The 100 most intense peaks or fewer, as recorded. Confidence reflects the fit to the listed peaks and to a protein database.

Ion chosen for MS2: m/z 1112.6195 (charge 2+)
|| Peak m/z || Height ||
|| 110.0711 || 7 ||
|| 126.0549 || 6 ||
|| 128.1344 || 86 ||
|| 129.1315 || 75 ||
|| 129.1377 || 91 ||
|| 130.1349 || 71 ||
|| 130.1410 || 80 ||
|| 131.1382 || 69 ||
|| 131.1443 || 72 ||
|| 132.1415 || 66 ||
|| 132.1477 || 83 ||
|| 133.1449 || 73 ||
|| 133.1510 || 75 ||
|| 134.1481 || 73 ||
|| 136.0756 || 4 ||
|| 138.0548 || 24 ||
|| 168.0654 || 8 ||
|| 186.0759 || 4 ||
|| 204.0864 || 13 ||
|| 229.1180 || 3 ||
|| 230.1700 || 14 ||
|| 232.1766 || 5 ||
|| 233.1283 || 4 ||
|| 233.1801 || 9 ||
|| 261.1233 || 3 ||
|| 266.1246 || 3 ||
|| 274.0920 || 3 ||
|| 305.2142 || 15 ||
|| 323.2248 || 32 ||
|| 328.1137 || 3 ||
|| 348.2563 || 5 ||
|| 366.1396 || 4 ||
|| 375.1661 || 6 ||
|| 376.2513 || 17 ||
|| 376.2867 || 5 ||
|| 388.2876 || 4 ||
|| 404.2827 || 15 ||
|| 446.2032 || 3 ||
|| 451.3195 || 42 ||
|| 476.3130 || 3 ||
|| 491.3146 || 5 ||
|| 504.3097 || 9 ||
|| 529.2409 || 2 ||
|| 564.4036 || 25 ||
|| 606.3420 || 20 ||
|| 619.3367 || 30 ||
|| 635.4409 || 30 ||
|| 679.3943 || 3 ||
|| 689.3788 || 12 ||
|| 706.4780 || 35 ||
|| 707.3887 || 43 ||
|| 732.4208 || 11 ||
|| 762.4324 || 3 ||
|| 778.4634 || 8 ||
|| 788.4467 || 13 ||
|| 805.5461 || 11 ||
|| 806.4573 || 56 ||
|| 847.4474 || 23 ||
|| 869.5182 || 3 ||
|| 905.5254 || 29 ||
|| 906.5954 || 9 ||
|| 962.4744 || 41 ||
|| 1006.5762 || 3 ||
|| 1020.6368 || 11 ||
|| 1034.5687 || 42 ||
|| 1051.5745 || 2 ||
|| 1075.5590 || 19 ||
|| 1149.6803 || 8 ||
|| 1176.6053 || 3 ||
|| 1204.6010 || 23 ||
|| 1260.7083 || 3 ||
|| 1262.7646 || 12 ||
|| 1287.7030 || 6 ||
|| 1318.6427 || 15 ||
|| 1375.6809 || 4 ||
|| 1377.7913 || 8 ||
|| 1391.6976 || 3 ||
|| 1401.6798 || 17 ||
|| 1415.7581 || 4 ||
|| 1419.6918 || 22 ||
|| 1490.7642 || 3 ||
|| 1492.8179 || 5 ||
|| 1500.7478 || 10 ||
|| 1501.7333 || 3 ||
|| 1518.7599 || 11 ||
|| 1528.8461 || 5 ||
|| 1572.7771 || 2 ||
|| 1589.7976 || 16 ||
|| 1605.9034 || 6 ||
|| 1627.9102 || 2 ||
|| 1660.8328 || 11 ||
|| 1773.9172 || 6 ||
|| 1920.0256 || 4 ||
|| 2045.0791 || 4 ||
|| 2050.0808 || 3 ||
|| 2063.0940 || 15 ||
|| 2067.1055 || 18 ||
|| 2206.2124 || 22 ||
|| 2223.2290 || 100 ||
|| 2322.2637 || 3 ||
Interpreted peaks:
451.3195	y1
564.4036	y2
635.4409	y3
706.4780	y4
805.5461	y5
906.5954	y6
1020.6368	y7
1149.6803	y8
1262.7646	y9
1377.7913	y10
1492.8179	y11
1605.9034	y12
376.2513	b1
504.3097	b2
619.3367	b3
732.4208	b4
847.4474	b5
962.4744	b6
1075.5590	b7
1204.6010	b8
1318.6427	b9
1419.6918	b10
1518.7599	b11
1589.7976	b12
1660.8328	b13
1773.9172	b14
1401.6798	b10-H2O
1500.7478	b11-H2O
1572.7771	b12-NH3
348.2563	a1
476.3130	a2
1176.6053	a8
1391.6976	a10
1490.7642	a11
229.1180	DL internal
305.2142	whole tag
128.1344	reporter
129.1315	reporter
129.1377	reporter
130.1349	reporter
130.1410	reporter
131.1382	reporter
131.1443	reporter
132.1415	reporter
132.1477	reporter
133.1449	reporter
133.1510	reporter
134.1481	reporter
Best hit: [TMTpro]-AQDLDDLENTVAALK[TMTpro]
Match confidence: confident, 99%
Chemical formula: C84[13C]14H164N20[15N]4O33
Theoretical neutral mass: 2223.2244 Da
Precursor error: +0.0 ppm
Backbone bonds with an ion: 14 of 14
Source protein: Leucine zipper transcription factor-like protein 1 (Lztfl1, Q562C6)
Location: 205-219
Taxon: Rattus norvegicus
Precursor neutral mass: 2223.224 Da
Residues whose order the peaks leave open: none

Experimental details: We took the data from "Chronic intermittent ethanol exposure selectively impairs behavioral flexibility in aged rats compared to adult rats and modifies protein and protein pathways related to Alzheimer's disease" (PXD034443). The sample comes from Rattus norvegicus. The sample: material: hippocampus; time: aged (70 weeks old at start); tmt mix: ethanol gavage and water gavage rats; fraction: 21. Protease used: trypsin. Analysis was carried out on Q Exactive HF.